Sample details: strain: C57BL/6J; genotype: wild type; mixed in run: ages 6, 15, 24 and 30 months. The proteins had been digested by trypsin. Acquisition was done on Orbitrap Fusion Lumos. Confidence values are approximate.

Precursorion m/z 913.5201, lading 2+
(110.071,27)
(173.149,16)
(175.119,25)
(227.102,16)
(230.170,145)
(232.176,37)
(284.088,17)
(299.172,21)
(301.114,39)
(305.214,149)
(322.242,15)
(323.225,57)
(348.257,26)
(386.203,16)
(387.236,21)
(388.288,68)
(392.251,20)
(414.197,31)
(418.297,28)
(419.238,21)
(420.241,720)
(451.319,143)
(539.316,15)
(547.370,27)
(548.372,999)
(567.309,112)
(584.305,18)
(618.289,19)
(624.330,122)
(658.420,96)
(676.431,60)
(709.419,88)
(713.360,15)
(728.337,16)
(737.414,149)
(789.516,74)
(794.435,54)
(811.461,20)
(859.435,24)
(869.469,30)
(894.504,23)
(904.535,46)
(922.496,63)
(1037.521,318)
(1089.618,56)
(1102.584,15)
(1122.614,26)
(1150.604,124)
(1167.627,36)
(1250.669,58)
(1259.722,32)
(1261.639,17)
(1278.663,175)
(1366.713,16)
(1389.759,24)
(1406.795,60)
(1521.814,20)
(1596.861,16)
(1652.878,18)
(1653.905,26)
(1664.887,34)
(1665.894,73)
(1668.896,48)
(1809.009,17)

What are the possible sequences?
(tmtpro)-N(deam)FGIGQDIQPK(tmtpro), probability 99%

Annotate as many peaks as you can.
299.172: internal IGQ | 301.114: internal GQD | 305.214: intact tag | 414.197: internal IGQD | 420.241: b1+ | 451.319: y1+ | 539.316: a2+ | 548.372: y2+ | 567.309: b2+ | 624.330: b3+ | 658.420: y3-H2O+ | 676.431: y3+ | 709.419: a4+ | 737.414: b4+ | 789.516: y4+ | 794.435: b5+ | 894.504: a6+ | 904.535: y5+ | 922.496: b6+ | 1037.521: b7+ | 1089.618: y7+ | 1122.614: a8+ | 1150.604: b8+ | 1250.669: a9+ | 1259.722: y9+ | 1261.639: b9-NH3+ | 1278.663: b9+ | 1389.759: y10-NH3+ | 1406.795: y10+

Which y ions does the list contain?
y1, y2, y3, y4, y5, y7, y9 and y10.